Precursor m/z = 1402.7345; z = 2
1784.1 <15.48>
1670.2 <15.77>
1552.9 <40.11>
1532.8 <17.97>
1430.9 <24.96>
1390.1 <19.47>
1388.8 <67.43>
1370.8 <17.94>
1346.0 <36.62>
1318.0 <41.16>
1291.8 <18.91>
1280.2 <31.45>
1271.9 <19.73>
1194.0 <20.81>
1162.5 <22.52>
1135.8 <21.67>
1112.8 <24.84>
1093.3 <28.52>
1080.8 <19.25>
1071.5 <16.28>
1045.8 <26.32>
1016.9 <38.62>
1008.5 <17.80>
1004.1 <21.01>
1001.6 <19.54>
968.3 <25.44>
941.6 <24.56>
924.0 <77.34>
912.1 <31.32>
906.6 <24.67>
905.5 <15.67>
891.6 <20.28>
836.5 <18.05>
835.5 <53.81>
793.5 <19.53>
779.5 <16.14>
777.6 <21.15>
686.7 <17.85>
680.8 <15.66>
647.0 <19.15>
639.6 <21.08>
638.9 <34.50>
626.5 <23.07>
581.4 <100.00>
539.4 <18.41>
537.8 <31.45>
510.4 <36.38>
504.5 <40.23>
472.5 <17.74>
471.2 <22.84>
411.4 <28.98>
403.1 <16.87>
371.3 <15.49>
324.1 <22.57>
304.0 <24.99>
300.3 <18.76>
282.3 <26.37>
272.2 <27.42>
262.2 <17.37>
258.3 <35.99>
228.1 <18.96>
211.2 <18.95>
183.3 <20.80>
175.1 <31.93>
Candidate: EAVPVAIGVQGNPIAPEPAASQGFTVER
Probability correct: 99%
PTMs: none | Molecular formula: C124H198N34O40 | Theoretical neutral mass: 2803.4505 Da | Precursor mass error: +1.4 ppm | Share of listed intensity explained: 30% | Taxon: Methylorubrum extorquens | Neutral mass: 2803.454 Da
Identified fragments: y1 at 175.1, b2-H2O at 183.3, a3 at 272.2, b3-H2O at 282.3, b3 at 300.3, y4 at 504.5, a6 at 539.4, b7 at 680.8, y16++ at 835.5, y8-H2O at 905.5, y8-NH3 at 906.6, b12 at 1135.8, y11 at 1162.5, y12 at 1291.8, b14 at 1346.0, y13-H2O at 1370.8, y13 at 1388.8, y16 at 1670.2, y17 at 1784.1

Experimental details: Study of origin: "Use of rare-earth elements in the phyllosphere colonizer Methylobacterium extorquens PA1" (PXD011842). Sample from Methylorubrum extorquens PA1. Sample conditions: strain: PA1; material: bacterial cells. The protein sample was treated with trypsin for digestion. Mass spectrometer Orbitrap Fusion, fragmentation HCD. Expect fragment mass errors of up to 0.5 m/z.